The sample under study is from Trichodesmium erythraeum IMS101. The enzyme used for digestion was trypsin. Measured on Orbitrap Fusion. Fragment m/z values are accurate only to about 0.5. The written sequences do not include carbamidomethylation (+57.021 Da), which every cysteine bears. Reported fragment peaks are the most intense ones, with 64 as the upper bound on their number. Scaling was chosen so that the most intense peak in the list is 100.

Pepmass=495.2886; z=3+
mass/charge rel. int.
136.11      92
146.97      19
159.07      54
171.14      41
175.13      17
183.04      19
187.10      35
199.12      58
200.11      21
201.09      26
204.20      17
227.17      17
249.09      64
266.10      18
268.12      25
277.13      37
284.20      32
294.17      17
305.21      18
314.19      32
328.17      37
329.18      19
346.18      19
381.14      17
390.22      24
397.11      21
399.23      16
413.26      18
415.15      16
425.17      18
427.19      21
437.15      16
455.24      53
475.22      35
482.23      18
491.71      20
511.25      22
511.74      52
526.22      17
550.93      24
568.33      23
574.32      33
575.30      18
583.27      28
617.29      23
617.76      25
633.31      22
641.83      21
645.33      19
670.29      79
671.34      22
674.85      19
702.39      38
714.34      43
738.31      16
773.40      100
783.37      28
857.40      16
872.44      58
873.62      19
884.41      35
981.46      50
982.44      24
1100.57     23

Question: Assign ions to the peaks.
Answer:
- 146.97: y1+ +K
- 284.20: y2+ +H
- 413.26: y3+ +E
- 526.22: y4+ +L
- 583.27: y5+ +G
- 670.29: y6+ +S
- 783.37: y7+ +I
- 884.41: y8+ +T
- 981.46: y9+ +P
- 491.71: y9++
- 328.17: y9+++
- 277.13: b2+ +YI
- 390.22: b3+ +I
- 266.10: y2-H2O+
- 482.23: y9-H2O++
- 249.09: a2+
- 136.11: immonium Y
- 671.34: y6+ isotope
- 982.44: y9+ isotope

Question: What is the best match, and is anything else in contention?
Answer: YIILPTISGLEHK
How sure: 0.99

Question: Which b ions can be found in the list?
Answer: b2 and b3.

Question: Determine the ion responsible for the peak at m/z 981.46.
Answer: Identity of m/z 981.46: y9+ - the last 9 residues (PTISGLEHK), charge 1+.

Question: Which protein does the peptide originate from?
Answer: DUF4336 domain-containing protein (Tery_4748, Q10VM0), residues 101 to 113.